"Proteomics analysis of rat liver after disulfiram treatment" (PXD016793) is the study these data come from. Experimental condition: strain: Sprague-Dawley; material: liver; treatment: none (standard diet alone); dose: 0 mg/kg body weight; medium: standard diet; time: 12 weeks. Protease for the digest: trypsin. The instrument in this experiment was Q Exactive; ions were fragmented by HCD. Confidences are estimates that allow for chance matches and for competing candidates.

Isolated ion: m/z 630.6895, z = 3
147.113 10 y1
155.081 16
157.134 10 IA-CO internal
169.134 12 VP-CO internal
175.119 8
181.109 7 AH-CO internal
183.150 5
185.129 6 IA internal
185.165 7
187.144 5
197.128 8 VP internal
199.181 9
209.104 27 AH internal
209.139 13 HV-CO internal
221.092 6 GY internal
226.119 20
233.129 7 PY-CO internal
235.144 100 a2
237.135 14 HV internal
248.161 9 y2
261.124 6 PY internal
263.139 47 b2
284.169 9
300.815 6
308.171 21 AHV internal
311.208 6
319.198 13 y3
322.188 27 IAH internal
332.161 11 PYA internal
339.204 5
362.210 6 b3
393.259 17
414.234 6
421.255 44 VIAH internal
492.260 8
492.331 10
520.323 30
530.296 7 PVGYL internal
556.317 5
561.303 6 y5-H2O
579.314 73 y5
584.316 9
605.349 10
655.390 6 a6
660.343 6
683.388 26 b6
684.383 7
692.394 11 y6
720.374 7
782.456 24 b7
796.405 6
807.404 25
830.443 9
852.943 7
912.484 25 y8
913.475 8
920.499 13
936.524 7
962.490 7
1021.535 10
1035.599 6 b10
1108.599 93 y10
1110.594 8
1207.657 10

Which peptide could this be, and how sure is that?
VYVIAHVPVGYLPYATK
Assignment confidence: 0.99

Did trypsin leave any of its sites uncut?
No missed sites.

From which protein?
Cyclic GMP-AMP phosphodiesterase SMPDL3A (Smpdl3a, Q641Z7), residues 244 to 260.